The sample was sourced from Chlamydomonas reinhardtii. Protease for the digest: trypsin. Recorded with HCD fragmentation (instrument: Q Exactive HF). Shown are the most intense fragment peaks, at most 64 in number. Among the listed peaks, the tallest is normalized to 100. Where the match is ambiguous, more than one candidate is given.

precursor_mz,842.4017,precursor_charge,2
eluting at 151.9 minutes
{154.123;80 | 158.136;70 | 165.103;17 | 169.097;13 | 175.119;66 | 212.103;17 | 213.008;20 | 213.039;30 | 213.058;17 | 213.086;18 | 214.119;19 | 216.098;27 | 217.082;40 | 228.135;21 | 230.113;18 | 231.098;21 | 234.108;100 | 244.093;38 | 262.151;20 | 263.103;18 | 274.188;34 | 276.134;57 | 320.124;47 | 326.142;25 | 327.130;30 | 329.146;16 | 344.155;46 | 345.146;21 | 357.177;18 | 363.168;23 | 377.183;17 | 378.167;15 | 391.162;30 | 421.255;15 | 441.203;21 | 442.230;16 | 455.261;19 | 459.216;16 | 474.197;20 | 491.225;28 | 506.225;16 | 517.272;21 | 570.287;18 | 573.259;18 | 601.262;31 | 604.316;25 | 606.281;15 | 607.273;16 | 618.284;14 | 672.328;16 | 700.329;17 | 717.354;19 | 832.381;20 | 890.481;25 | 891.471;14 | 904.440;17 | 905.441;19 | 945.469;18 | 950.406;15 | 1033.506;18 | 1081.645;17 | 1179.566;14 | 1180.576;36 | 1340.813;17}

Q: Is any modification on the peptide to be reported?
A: No modification to report.

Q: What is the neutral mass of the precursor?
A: 1682.789 Da, from (m/z − 1.00728) × 2.

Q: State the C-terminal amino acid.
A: That is asparagine (N).

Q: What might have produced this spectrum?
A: FDGALNVDITEFQTN [almost certain, 99%]

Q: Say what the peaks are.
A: {"y2": 234.108, "b3": 320.124, "y3-18": 344.155, "y2-17": 217.082, "int(DGA)": 244.093, "b6-17": 601.262, "b4": 391.162, "y4-18": 491.225, "y2-18": 216.098, "a4": 363.168, "b8": 832.381, "b7": 717.354, "b9": 945.469, "b2": 263.103, "int(DGAL)": 357.177, "b7-17": 700.329, "int(FQT)": 377.183, "int(TEFQ)": 506.225, "int(NVD)": 329.146, "int(LNVD)": 442.230, "int(TEF)": 378.167, "y8-17": 950.406, "b6": 618.284}